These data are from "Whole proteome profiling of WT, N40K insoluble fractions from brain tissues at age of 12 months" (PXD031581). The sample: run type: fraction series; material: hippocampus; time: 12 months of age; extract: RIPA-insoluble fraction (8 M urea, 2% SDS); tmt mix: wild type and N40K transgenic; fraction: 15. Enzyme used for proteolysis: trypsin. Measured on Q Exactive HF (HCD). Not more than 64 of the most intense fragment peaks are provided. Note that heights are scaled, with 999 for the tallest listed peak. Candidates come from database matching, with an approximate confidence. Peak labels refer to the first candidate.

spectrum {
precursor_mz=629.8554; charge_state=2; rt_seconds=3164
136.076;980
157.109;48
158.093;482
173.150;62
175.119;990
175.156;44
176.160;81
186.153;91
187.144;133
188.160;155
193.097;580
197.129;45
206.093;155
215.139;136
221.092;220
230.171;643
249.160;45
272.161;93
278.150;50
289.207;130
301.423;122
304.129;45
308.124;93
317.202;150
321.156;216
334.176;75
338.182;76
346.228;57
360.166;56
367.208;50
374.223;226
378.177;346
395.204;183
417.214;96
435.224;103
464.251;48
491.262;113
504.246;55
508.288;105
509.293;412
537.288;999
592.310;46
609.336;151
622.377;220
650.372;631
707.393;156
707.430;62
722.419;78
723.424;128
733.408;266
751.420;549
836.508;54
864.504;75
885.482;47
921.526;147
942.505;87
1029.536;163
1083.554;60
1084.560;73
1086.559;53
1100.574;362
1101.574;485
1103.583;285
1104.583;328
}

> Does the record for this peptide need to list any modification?
Affirmative: a TMT 6/10/11-plex tag on the N-terminus.

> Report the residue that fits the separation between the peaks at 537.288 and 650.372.
The difference is 113.084, which corresponds to leucine or isoleucine (L/I), residue mass 113.084.

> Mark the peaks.
y1 175.12, y2 338.18, y3 395.20, y4 508.29, y5 609.34, y6 722.42, y7 885.48, y8 942.51, b1 317.20, b2 374.22, b3 537.29, b4 650.37, b5 751.42, b6 864.50, b7 921.53, y1-H2O 157.11, y1-NH3 158.09, y2-NH3 321.16, y3-NH3 378.18, y4-NH3 491.26, y5-NH3 592.31, b5-H2O 733.41, a1 289.21, a2 346.23, a3 509.29, a4 622.38, a5 723.42, a6 836.51, internal IT-CO 187.14, internal GY-CO 193.10, internal IT-H2O 197.13, internal IT 215.14, internal GY 221.09, internal TIG 272.16, internal GYI 334.18, internal GYIT 435.22, Imm-Y 136.08, cleaved tag 230.17

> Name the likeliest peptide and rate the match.
(+229.16)-SGYITIGYR (very strong)

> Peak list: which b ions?
b1, b2, b3, b4, b5, b6 and b7.

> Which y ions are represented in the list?
y1, y2, y3, y4, y5, y6, y7 and y8.

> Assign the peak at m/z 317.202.
The annotation at m/z 317.202 is b1, which stands for the first residue (S), charge 1+.

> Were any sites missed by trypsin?
Zero.